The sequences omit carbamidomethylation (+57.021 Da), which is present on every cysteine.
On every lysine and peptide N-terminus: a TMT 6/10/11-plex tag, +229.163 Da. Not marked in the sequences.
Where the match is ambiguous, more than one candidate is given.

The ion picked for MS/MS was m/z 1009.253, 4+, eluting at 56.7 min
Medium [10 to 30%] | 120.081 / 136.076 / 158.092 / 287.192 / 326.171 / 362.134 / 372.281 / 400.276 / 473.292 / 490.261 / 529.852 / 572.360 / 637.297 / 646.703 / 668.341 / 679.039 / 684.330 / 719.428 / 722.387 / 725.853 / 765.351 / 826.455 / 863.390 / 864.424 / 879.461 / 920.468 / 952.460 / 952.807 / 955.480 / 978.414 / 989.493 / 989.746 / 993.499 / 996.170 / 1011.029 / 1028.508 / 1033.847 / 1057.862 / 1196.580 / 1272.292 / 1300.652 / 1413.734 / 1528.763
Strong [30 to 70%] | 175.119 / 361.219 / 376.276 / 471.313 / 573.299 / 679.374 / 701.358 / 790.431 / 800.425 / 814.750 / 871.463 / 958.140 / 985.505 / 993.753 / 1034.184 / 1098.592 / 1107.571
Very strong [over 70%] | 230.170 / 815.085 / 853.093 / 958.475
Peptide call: GLATFCLDKDALRDEYDDLSDLNAVQM[+15.9949]ESVR
Certainty: almost certain
Other contenders: none
PTMs: oxidation on M27
Theoretical neutral mass: 4032.9814 Da
Matched intensity: 74%
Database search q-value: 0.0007
From protein: Membrane-associated progesterone receptor component 2 (Pgrmc2, Q80UU9)
Protein positions: 148-178
Species: Mus musculus
Measured neutral mass: 4032.983 Da
Ion assignments: 175.119: y1; 361.219: y3; 490.261: y4; 637.297: y5; 765.351: y6; 864.424: y7; 287.192: b1; 400.276: b2; 471.313: b3; 572.360: b4; 719.428: b5; 879.461: b6; 1107.571: b8; 790.431: b10^2+; 679.039: b14^3+; 814.750: b17^3+; 853.093: b18^3+; 958.140: b21^3+; 1033.847: b23^3+; 158.092: y1-NH3; 573.299: y5-CH4SO; 701.358: y6-CH4SO; 800.425: y7-CH4SO; 871.463: y8-CH4SO; 985.505: y9-CH4SO; 1098.592: y10-CH4SO; 1300.652: y12-CH4SO; 1413.734: y13-CH4SO; 1528.763: y14-CH4SO; 372.281: a2; 120.081: immonium F; 136.076: immonium Y; 230.170: whole tag; 679.374: b14^3+ 13C; 815.085: b17^3+ 13C; 958.475: b21^3+ 13C; 1034.184: b23^3+ 13C

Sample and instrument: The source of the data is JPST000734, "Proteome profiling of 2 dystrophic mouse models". Derived from Mus musculus. Conditions of this sample: strain: C57BL/6 background; material: tibialis anterior muscle; health: mixed: healthy and Duchenne muscular dystrophy models; time: 16 weeks of age; multiplexed genotypes: wild type, mdx, mdx52 (3 mice each); fraction: IEF fraction 16. Proteins were digested with trypsin. Instrument = Q Exactive; fragmentation = HCD.